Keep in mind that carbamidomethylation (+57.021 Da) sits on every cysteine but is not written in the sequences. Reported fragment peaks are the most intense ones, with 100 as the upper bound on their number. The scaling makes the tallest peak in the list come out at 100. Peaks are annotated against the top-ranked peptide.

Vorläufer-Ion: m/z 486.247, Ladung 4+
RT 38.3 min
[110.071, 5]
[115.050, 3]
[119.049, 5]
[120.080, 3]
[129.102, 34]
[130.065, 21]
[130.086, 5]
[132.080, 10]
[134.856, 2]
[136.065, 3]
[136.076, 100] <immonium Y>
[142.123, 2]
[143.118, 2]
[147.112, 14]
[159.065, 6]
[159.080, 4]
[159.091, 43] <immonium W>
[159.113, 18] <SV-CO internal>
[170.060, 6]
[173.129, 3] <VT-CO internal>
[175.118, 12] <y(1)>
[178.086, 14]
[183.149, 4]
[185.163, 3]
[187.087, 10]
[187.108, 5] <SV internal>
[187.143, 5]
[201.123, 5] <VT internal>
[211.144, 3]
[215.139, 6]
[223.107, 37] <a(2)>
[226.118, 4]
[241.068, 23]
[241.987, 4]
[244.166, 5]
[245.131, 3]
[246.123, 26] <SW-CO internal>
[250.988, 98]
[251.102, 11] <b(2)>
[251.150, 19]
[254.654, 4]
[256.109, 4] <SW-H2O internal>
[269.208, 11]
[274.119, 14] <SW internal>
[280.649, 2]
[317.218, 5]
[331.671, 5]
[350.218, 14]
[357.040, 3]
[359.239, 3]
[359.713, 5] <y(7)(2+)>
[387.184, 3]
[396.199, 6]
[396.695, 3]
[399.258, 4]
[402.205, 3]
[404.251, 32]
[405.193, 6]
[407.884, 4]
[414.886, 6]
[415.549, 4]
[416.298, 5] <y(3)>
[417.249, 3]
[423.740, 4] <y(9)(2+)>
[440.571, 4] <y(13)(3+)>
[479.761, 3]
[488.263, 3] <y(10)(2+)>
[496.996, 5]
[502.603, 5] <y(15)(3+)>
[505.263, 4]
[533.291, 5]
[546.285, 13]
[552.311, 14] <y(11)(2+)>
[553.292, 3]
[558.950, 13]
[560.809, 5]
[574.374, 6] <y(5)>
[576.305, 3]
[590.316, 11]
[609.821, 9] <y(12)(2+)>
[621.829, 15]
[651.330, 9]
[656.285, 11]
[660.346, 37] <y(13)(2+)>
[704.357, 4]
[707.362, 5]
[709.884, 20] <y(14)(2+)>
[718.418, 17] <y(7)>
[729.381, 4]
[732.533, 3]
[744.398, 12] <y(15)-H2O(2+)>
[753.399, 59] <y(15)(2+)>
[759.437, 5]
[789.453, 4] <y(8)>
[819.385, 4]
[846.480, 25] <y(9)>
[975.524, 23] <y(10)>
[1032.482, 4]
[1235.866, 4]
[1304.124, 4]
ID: YSWSVTDKEGAGSSALKR, 99%
Formula: C84H132N24O29; Calculated monoisotopic mass: 1940.9592 Da; Share of listed intensity explained: 48%; Bond coverage: 13 of 17; From protein: Spermatid perinuclear RNA-binding protein (STRBP, Q96SI9); Location: 340-357; Species: Homo sapiens; Observed mass: 1940.959 Da; Order not fixed by the main ion series: Y1-S2, G12-S13, S14-A15, L16-K17

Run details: Species of origin: Homo sapiens. Cleavage enzyme: trypsin. Fragmented by HCD.